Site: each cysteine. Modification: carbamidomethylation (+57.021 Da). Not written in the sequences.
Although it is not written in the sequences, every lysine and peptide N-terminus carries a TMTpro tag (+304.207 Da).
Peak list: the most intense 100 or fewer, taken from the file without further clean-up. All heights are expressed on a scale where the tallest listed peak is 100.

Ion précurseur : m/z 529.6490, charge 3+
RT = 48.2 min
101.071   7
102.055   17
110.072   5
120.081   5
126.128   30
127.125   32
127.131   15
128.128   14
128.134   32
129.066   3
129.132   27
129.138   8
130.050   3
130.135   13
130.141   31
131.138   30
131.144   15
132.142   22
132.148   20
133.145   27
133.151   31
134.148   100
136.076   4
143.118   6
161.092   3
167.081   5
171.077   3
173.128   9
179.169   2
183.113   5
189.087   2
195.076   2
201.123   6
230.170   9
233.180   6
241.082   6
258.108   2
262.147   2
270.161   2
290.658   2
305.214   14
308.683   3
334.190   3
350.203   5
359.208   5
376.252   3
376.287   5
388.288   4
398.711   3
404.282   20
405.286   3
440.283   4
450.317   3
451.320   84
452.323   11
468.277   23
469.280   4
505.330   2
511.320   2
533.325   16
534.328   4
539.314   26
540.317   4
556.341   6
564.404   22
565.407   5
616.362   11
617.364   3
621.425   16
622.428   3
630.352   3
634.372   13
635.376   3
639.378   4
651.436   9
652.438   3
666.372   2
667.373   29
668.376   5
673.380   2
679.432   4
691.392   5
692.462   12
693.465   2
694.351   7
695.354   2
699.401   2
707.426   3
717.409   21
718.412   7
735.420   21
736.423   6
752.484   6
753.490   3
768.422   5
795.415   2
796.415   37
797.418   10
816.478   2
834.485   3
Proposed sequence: YAQEVAGLK (very high)
Modifications: only the fixed ones; Formula: C60[13C]14H121N13[15N]4O20; Calculated mass: 1585.9325 Da; Bonds covered: 8 of 8; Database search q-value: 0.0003; Protein match: CAP-Gly domain-containing linker protein 2 (CLIP2, Q9UDT6); Order taken from the database: none
What each peak is:
451.32  y1
564.40  y2
621.43  y3
692.46  y4
468.28  b1
539.31  b2
667.37  b3
796.42  b4
440.28  a1
511.32  a2
639.38  a3
768.42  a4
129.07  internal AG
258.11  internal QE
101.07  imm(Q)
102.06  imm(E)
136.08  imm(Y)
305.21  cleaved tag
126.13  tag reporter
127.13  tag reporter
127.13  tag reporter
128.13  tag reporter
128.13  tag reporter
129.13  tag reporter
129.14  tag reporter
130.14  tag reporter
130.14  tag reporter
131.14  tag reporter
131.14  tag reporter
132.14  tag reporter
132.15  tag reporter
133.15  tag reporter
133.15  tag reporter
134.15  tag reporter
452.32  y1 isotope
469.28  b1 isotope
540.32  b2 isotope
565.41  y2 isotope
622.43  y3 isotope
668.38  b3 isotope
693.47  y4 isotope
797.42  b4 isotope

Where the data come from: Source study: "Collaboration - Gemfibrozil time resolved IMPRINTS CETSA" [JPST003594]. Sample source (organism): Homo sapiens. Sample details: strain: PC3; fraction: 12. Proteolysis was carried out with trypsin. Acquisition details: instrument Q Exactive, fragmentation HCD.